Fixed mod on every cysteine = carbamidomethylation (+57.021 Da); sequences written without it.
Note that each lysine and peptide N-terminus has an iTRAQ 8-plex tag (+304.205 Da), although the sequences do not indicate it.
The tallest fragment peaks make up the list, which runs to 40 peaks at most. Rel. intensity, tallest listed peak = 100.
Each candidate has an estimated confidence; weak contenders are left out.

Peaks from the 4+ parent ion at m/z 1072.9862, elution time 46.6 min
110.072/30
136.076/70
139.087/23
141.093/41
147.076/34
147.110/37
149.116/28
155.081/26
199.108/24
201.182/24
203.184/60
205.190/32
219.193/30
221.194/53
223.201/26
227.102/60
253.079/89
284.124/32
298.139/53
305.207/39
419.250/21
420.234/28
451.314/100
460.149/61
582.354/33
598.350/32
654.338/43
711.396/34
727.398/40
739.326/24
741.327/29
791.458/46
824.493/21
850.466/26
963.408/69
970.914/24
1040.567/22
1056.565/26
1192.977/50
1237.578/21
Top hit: NWGHHWN[Deamidated]EN[Deamidated]GASDNPCSDIYAGP[Oxidation]EAFSEIEMK
Confidence in the match: about even
Next best: N[Deamidated]WGHHWNEN[Deamidated]GASDNPCSDIYAGPEAFSEIEM[Oxidation]K [less likely]; NWGHHWN[Deamidated]EN[Deamidated]GASDNPCSDIYAGPEAFSEIEM[Oxidation]K [less likely]
Too few site-determining ions to place the modification firmly.
Observed mass: 4287.916 Da
Assignments for the first candidate: 110.072: imm. H; 136.076: imm. Y; 419.250: b1; 451.314: y1; 460.149: internal PCSD; 582.354: y2; 711.396: y3; 741.327: b9^2; 824.493: y4; 963.408: b14^2; 1040.567: y6; 1192.977: b18^2; 1237.578: b7

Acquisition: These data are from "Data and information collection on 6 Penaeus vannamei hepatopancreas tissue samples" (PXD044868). The sample was prepared from Penaeus vannamei. Experimental condition: material: hepatopancreas; treatment: white spot syndrome virus infection; time: 12 h post infection. The peptides result from digestion with trypsin. Measured on Q Exactive HF.